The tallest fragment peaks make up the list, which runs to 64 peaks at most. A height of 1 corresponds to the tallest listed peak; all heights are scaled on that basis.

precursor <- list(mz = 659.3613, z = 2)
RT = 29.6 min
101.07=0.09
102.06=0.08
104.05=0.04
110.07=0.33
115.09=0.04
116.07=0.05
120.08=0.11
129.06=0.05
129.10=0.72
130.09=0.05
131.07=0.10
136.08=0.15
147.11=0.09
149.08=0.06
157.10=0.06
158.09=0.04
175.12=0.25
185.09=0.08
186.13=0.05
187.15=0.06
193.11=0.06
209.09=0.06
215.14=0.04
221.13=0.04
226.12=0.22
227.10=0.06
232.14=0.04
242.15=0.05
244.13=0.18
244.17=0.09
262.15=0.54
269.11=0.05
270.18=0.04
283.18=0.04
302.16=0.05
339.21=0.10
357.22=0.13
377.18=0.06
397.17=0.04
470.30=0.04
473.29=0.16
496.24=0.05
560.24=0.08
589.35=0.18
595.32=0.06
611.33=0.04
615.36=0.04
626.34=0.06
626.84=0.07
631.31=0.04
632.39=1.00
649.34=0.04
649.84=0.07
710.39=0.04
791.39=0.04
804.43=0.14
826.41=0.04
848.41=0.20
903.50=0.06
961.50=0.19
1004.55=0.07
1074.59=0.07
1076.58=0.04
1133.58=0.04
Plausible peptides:
  KDIVEASSQKGR	90%
Modifications: none
Calculated mass: 1316.7048 Da
Error: +2.4 ppm
Share of listed intensity explained: 17%
Backbone bonds with an ion: 5 of 11
Protein: Cap-specific mRNA (nucleoside-2'-O-)-methyltransferase 1 (CMTR1, Q8N1G2)
Taxon: Homo sapiens
Order not fixed by the main ion series: V4-K10
Peak identities: immonium Q at 101.07, immonium E at 102.06, y1-NH3 at 158.09, y1 at 175.12, b2-H2O at 226.12, b2-NH3 at 227.10, y2 at 232.14, b2 at 244.13, b3-H2O at 339.21, b3 at 357.22, y11++ at 595.32

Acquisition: The sample was obtained from Homo sapiens. Experimental condition: treatment: BRG1 immunoprecipitation; extract: chromatin-bound proteins (RIME); method: Q Exactive HF, data-dependent MS2, label-free. Protease used: trypsin. Tandem mass spectra were obtained by HCD.